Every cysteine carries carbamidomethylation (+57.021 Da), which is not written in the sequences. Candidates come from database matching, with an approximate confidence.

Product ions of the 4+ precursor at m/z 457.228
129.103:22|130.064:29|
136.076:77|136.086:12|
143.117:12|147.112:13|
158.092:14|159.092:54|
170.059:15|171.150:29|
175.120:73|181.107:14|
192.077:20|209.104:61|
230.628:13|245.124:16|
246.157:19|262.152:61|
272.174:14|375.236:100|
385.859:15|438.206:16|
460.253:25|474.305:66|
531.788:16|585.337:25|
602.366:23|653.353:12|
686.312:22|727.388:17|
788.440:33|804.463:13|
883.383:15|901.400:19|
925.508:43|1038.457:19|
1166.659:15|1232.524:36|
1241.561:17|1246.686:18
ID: AHTQYYHHWQVLSR
Estimated confidence: 99%
Could also be: none
Modifications: none | Elemental formula: C84H116N26O21 | Calculated mass: 1824.8808 Da | Intensity explained: 66% | Backbone bonds with an ion: 10 of 13 | From protein: Ribosomal RNA small subunit methyltransferase C (rsmC, A0A7H8U9D0) | Position in protein: 44-57 | Observed mass: 1824.883 Da | Stretches of unproven order: A1-H2, T3-Q4
Assignments:
m/z 136.08: Imm-Y
m/z 158.09: y1-17
m/z 159.09: Imm-W
m/z 175.12: y1
m/z 181.11: a2
m/z 209.10: b2
m/z 245.12: y2-17
m/z 262.15: y2
m/z 375.24: y3
m/z 438.21: b4
m/z 474.31: y4
m/z 531.79: y8(2+)
m/z 585.34: y5-17
m/z 602.37: y5
m/z 788.44: y6
m/z 883.38: b7-18
m/z 901.40: b7
m/z 925.51: y7
m/z 1038.46: b8

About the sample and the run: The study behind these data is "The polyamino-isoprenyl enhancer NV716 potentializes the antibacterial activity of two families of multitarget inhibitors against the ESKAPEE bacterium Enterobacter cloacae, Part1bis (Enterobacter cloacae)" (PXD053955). Sample organism: Enterobacter cloacae. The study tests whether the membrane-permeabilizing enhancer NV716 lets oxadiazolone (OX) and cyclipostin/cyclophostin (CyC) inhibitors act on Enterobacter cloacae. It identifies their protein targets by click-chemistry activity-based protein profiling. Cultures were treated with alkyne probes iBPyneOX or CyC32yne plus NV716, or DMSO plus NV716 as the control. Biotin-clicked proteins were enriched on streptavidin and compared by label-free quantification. Sample details: strain: ATCC 23355; material: cell lysate; extract: streptavidin enrichment of click-labelled proteins. Digested with trypsin. These spectra were measured on Q Exactive Plus. Fragment m/z values are singly charged equivalents where a charge could be assigned, and as recorded otherwise.